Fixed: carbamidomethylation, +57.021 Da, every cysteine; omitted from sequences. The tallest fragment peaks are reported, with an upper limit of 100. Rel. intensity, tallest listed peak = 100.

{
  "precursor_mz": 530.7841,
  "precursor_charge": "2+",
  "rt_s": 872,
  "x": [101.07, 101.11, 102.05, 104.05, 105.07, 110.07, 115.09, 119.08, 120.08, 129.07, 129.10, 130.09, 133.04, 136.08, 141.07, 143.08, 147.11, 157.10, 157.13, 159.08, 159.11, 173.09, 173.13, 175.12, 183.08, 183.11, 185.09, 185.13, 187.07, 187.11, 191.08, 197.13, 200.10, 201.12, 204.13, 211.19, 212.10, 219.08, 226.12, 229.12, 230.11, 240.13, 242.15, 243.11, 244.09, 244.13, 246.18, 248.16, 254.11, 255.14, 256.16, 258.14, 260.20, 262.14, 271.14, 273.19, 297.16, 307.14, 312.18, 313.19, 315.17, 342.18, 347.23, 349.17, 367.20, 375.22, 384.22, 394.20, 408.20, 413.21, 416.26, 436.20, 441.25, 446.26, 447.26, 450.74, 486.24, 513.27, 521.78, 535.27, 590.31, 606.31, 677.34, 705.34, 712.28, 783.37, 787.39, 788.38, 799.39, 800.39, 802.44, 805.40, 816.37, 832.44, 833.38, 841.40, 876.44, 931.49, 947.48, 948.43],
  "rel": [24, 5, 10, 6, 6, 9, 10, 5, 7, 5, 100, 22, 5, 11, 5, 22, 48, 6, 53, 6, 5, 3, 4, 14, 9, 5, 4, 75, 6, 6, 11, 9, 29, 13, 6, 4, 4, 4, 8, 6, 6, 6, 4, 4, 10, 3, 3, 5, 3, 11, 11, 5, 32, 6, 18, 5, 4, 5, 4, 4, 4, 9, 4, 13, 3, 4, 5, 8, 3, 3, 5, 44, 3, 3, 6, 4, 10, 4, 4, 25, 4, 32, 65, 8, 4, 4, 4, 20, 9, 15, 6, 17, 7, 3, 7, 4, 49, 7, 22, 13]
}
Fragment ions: 147.11: y1+ +K, 262.14: y2+ +D, 349.17: y3+ +S, 436.20: y4+ +S, 535.27: y5+ +V, 606.31: y6+ +A, 677.34: y7+ +A, 805.40: y8+ +Q, 876.44: y9+ +A, 947.48: y10+ +A, 185.13: b2+ +LA, 256.16: b3+ +A, 384.22: b4+ +Q, 129.10: y1-H2O+, 130.09: y1-NH3+, 244.13: y2-H2O+, 787.39: y8-H2O+, 788.38: y8-NH3+, 394.20: y8-H2O++, 367.20: b4-NH3+, 157.13: a2+, 521.78: p-H2O++, 115.09: internal AA-CO, 143.08: internal AA, 159.11: internal VS-CO, 187.11: internal VS, 200.10: internal AQ, 240.13: internal AVS-H2O, 242.15: internal AAV, 258.14: internal AVS, 271.14: internal AAQ, 342.18: internal AAQA, 101.07: immonium Q, 101.11: immonium K
Interpretation: LAAQAAVSSDK 0.99
Elemental formula: C44H77N13O17
Backbone bonds with an ion: 10 of 10
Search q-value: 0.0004
From protein: Cytoplasmic dynein 1 intermediate chain 2-like (LOC116300080, A0A6P8IDY1)
Position in protein: 35-45
Neutral mass: 1059.554 Da
Residues the ladder does not order: none

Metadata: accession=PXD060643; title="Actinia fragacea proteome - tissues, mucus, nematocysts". Organism: Actinia fragacea. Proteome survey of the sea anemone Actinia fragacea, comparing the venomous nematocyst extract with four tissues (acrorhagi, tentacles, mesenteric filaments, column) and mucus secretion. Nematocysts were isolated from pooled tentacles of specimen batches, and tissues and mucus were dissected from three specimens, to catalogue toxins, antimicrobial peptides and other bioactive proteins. The sample: extract: SDT buffer protein extract, trypsin digest. Proteins were cut into peptides with trypsin. Mass spectrometer: Q Exactive HF. Fragmentation method: HCD.